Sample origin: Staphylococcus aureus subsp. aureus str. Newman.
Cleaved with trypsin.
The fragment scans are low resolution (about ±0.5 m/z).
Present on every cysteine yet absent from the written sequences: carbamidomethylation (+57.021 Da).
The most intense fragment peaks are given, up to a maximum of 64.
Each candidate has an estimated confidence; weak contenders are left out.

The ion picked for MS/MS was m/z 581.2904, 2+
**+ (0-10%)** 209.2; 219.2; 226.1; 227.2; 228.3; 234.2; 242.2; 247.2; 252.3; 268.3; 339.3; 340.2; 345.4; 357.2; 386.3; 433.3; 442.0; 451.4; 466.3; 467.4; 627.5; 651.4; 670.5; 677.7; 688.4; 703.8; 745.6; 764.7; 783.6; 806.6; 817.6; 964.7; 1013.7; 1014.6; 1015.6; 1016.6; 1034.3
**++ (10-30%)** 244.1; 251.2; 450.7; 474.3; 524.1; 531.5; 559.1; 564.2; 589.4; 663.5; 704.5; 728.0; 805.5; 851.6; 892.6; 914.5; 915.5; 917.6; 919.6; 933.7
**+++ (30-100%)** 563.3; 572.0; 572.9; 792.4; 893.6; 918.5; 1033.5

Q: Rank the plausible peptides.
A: KDLTDDELGR - 99%

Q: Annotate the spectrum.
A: y3 345.4; y4 474.3; y5 589.4; y7 805.5; y8 918.5; y9 1033.5; b2 244.1; b3 357.2; b6 688.4; b7 817.6; b3-H2O 339.3; precursor-H2O 2+ 572.0; y7 isotope 806.6; y8 isotope 919.6; y9 isotope 1034.3